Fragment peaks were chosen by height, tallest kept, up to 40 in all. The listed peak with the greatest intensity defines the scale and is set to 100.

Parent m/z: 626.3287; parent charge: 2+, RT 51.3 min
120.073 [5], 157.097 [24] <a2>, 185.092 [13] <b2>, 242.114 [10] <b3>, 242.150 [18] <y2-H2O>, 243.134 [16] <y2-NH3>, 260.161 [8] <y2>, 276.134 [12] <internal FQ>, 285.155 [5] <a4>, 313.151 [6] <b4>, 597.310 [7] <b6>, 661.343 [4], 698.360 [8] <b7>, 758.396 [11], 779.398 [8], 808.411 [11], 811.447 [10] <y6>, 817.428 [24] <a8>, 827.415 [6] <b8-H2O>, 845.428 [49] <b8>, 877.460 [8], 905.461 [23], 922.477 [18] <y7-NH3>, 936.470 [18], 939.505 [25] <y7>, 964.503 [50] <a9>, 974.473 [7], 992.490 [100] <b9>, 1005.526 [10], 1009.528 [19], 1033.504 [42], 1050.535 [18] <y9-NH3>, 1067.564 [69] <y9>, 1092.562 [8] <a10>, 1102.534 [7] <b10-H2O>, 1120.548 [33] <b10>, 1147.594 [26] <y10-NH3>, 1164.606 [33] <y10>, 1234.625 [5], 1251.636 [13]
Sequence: SPGAQRTFFQL (firm)
PTMs: none | Formula: C57H86N16O16 | Calculated monoisotopic mass: 1250.6408 Da | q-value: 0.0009

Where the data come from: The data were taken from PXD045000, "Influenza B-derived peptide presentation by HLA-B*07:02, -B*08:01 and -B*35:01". The analysed material came from Homo sapiens. Conditions of this sample: strain: C1R.B*07:02; material: B-lymphoblastoid cells; genotype: transfected with HLA-B*07:02; treatment: uninfected; extract: HLA class I peptides immunopurified with W6/32 antibody; fraction: pool 6. Enzyme: none (no digestion step). The instrument was Q Exactive.